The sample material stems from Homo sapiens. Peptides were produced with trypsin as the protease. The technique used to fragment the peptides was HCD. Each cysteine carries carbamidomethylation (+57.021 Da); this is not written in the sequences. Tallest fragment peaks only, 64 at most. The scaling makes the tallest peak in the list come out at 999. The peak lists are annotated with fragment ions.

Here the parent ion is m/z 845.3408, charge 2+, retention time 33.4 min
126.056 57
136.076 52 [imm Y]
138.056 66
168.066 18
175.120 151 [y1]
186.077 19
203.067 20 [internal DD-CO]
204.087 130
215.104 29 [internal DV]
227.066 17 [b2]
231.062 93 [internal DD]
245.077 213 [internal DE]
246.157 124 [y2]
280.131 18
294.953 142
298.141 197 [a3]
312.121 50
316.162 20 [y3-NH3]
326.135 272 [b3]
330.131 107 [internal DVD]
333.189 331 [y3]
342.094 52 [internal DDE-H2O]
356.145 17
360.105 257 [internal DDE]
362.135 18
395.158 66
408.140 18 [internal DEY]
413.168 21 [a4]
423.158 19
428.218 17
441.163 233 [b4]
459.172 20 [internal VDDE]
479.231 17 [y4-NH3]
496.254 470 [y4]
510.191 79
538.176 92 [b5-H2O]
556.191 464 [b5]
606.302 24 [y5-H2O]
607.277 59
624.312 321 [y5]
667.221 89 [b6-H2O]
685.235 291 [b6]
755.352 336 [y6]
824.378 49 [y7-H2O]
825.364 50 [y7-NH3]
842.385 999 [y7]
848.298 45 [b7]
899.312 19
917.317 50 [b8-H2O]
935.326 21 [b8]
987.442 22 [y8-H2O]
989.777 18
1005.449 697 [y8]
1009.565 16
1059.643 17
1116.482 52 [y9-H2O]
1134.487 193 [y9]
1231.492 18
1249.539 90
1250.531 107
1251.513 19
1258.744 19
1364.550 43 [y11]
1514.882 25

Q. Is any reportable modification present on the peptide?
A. Yes: cyclisation to pyroglutamate on the N-terminus.

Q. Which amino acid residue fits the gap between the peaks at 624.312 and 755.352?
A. The observed gap, 131.040, agrees with the residue mass of methionine (M), 131.040.

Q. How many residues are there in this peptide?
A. The peptide has 14 residues.

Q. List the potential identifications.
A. [Gln->pyro-Glu]-QDVDDEYSMQYSAR, 0.99

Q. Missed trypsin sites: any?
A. No, none.

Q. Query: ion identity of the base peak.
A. At m/z 842.385: y7, corresponding to the last 7 residues (SMQYSAR), charge 1+.

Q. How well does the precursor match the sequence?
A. The error is +2.7 ppm, given a calculated m/z of 845.3385.

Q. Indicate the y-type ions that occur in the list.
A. y1, y2, y3, y4, y5, y6, y7, y8, y9 and y11.